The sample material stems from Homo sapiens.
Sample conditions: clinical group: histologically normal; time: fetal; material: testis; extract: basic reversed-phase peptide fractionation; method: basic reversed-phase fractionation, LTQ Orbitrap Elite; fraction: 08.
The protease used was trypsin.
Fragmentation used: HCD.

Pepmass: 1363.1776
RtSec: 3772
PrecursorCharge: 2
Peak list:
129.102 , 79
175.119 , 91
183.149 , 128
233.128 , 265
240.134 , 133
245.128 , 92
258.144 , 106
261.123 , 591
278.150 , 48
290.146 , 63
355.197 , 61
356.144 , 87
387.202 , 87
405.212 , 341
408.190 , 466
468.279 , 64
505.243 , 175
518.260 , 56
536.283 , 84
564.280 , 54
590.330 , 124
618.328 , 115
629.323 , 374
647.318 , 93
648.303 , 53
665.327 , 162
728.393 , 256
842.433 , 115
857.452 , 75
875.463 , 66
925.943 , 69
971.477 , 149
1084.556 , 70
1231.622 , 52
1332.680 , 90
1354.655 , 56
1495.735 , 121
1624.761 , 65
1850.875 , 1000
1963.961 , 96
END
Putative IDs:
#1 EKPYFPIPEEYTFIQ[+0.9840]NVPLEDR: 0.90
#2 EKPYFPIPEEYTFIQN[+0.9840]VPLEDR: 0.10
Chemical formula: C128H185N27O39
Mass error: +3.1 ppm
Protein's organism: Homo sapiens
Fragment annotation (top candidate): 175.119 is y1; 233.128 is int. PY-28; 240.134 is b2-18; 245.128 is int. FP; 258.144 is b2; 261.123 is int. PY; 290.146 is y2; 355.197 is b3; 356.144 is int. PEE; 408.190 is int. PYF; 505.243 is int. PYFP; 518.260 is b4; 536.283 is int. KPYF; 618.328 is int. PYFPI; 629.323 is y5; 647.318 is b5-18; 648.303 is b5-17; 665.327 is b5; 728.393 is y6; 842.433 is y7; 857.452 is b7-18; 875.463 is b7; 925.943 is y15(2+); 971.477 is y8; 1084.556 is y9; 1231.622 is y10; 1332.680 is y11; 1354.655 is precursor-17(2+); 1495.735 is y12; 1850.875 is y15; 1963.961 is y16